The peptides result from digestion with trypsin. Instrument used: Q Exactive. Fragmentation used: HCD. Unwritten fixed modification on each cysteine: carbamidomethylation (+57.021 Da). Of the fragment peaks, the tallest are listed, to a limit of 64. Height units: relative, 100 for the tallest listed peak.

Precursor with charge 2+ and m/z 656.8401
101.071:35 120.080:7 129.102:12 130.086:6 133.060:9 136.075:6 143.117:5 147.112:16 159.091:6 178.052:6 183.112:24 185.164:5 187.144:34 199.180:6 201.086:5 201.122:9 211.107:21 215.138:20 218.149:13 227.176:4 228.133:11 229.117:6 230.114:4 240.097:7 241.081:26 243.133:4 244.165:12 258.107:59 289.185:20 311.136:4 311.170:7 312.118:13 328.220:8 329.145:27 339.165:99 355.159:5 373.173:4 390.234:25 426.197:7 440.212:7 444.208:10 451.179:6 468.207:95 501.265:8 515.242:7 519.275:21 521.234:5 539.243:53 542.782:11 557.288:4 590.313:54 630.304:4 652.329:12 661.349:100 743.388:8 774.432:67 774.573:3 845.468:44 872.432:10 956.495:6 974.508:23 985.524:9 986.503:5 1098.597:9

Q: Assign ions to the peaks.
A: y1 +K = 147.112, y2 +A = 218.149, y3 +A = 289.185, y4 +T = 390.234, y5 +E = 519.275, y6 +A = 590.313, y7 +A = 661.349, y8 +L = 774.432, y9 +A = 845.468, y10 +E = 974.508, b2 +(-17.03)-QV = 211.107, b3 +Q = 339.165, b4 +E = 468.207, b5 +A = 539.243, b6 +L = 652.329, y1-H2O = 129.102, y1-NH3 = 130.086, y2-NH3 = 201.122, y5-H2O = 501.265, y10-H2O = 956.495, y11-H2O²⁺ = 542.782, b4-NH3 = 451.179, b5-H2O = 521.234, a2 = 183.112, a3 = 311.170, a4 = 440.212, int EA = 201.086, int VQ = 228.133, int QE-CO = 230.114, int QE-H2O = 240.097, int QE = 258.107, int QEA-H2O = 311.136, int QEA = 329.145, int AAET = 373.173, imm(Q) = 101.071

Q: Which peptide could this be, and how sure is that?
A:
- (-17.03)-QVQEALAAETAAK	0.99

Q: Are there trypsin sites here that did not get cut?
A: No.